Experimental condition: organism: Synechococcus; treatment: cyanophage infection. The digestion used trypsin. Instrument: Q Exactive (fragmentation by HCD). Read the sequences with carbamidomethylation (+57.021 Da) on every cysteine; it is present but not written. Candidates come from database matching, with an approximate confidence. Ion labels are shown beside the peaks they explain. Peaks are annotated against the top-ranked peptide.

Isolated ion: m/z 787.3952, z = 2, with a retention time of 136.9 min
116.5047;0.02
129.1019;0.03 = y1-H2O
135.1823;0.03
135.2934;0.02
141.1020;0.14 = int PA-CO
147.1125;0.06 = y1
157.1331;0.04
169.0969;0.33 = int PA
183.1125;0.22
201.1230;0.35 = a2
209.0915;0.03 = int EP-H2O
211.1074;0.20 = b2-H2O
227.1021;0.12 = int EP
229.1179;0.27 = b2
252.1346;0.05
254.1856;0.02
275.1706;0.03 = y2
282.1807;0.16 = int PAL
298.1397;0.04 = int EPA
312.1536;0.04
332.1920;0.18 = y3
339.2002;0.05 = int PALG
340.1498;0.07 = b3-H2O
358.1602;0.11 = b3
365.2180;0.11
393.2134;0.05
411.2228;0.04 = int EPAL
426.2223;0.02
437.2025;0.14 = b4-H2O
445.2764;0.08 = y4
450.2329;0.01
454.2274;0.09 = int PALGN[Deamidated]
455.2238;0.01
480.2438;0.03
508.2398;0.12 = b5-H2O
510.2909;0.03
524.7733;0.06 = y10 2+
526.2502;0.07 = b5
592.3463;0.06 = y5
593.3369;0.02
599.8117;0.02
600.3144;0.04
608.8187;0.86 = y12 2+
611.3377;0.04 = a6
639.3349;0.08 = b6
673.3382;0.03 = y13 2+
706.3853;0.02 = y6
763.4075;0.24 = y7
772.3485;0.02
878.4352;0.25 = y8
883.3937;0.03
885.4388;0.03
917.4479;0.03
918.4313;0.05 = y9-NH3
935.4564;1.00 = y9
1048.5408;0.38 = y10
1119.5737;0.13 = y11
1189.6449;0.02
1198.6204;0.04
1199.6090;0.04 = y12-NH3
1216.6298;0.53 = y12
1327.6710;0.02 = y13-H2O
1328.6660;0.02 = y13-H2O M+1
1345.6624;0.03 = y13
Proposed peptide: EVEPALGN[Deamidated]GNFLGQK (99%)
Mods: deamidation on N8; Chemical formula: C69H108N18O24; Theoretical neutral mass: 1572.7784 Da; Error: -1.6 ppm; Intensity explained: 87%; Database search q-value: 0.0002; Measured neutral mass: 1572.776 Da; Order taken from the database: E1-V2